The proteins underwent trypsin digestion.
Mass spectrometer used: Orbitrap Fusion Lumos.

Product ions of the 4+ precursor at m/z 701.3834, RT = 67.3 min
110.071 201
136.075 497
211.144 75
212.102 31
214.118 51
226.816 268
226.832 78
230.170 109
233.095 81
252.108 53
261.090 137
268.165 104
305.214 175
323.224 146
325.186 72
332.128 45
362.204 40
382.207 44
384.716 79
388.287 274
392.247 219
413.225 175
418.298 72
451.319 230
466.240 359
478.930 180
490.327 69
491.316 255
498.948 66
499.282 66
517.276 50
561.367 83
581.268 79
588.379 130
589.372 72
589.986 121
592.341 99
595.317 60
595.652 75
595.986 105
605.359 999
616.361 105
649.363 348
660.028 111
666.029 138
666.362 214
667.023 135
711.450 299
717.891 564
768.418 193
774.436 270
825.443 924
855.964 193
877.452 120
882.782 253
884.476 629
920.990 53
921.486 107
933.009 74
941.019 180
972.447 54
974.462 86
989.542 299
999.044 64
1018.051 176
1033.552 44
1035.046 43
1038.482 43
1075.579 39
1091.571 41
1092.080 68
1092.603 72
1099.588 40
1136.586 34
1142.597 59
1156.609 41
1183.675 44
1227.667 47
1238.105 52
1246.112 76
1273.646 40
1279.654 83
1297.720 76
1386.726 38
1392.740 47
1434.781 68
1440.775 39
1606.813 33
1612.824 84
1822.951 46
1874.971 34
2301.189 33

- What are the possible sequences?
  - (tmtpro)-SVNYGPLGYIHNGK(tmtpro)IDYQR (prob. 99%)

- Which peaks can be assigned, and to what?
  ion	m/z
b3	605.359
b5	825.443
y12 2+	884.476
y9 2+	717.891
immonium Y	136.075
y3	466.240
y8 2+	649.363
y14 2+	989.542
y10 2+	774.436
b2	491.316
b1	392.247
immonium H	110.071
y11 2+	855.964
b4	768.418
y13 2+	941.019
y9 3+	478.930
y15 2+	1018.051
intact tag	305.214
y12 3+	589.986
y14 3+	660.028
int(GPL)	268.165
y7 2+	592.341
y4	581.268
y8	1297.720
int(PL)	211.144
int(GPLG)	325.186
b8	1092.603
int(GK(tmtpro))	490.327
y9	1434.781
int(HN)	252.108
int(VN)	214.118
y7	1183.675
y17 2+	1156.609
y16 2+	1099.588
b8-NH3	1075.579

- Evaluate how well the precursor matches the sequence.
  The expected m/z is 701.3850, making the error -2.3 ppm.

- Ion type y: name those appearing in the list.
  y3, y4, y7, y8, y9, y10, y11, y12, y13, y14, y15, y16 and y17.

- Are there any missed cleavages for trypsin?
  1 skipped, after K14.